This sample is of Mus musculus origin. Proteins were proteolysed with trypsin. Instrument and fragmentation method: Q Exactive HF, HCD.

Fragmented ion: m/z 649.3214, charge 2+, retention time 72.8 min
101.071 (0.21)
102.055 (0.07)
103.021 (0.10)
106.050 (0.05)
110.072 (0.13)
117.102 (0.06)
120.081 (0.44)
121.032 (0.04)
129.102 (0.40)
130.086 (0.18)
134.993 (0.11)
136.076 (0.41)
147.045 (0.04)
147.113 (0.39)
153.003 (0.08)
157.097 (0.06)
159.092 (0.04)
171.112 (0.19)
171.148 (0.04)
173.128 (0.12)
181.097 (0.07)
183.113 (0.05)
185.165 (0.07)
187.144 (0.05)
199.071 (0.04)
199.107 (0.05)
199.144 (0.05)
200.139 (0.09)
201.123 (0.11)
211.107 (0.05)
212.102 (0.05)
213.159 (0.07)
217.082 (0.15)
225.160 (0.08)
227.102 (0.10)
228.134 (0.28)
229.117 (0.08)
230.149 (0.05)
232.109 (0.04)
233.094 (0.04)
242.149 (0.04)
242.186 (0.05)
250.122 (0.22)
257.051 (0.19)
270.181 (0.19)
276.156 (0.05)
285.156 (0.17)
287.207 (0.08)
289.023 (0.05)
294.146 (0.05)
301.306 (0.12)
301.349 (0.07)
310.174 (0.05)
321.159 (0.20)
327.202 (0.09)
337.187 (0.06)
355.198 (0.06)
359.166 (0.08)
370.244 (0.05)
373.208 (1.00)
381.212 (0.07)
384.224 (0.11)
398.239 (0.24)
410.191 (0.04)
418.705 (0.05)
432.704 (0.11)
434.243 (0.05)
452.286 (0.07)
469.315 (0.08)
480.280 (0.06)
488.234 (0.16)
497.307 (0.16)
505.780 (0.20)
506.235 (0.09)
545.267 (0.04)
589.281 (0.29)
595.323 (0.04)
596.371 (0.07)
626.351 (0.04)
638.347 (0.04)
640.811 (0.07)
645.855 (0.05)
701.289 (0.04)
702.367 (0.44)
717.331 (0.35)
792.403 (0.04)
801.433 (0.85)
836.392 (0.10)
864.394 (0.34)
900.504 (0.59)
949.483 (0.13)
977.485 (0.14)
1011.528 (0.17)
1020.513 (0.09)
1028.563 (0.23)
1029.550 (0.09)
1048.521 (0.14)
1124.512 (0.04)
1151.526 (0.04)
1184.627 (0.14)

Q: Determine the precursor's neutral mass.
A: 1296.628 Da, the result of (m/z minus 1.00728) times 2.

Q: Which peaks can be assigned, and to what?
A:
147.11,y1
250.12,y2
321.16,y3
434.24,y4
792.40,y7
359.17,b3
506.24,b4
717.33,b6
864.39,b7
432.70,b7²⁺
977.49,b8
1048.52,b9
1151.53,b10
129.10,y1-H2O
130.09,y1-NH3
232.11,y2-H2O
233.09,y2-NH3
1124.51,y10-NH3
949.48,a8
640.81,parent-NH3²⁺
120.08,immonium F

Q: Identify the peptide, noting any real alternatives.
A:
1) RDSFPNFLACK	99%
Probably mixed in: LGVQVVITDPEK, 2+, precursor 649.37. Ions: b2 171.11, b3 270.18, y2 276.16, y3 373.21, b4 398.24, y4 488.23, b5 497.31, y5 589.28, y6 702.37, y7 801.43, y8 900.50, y9 1028.56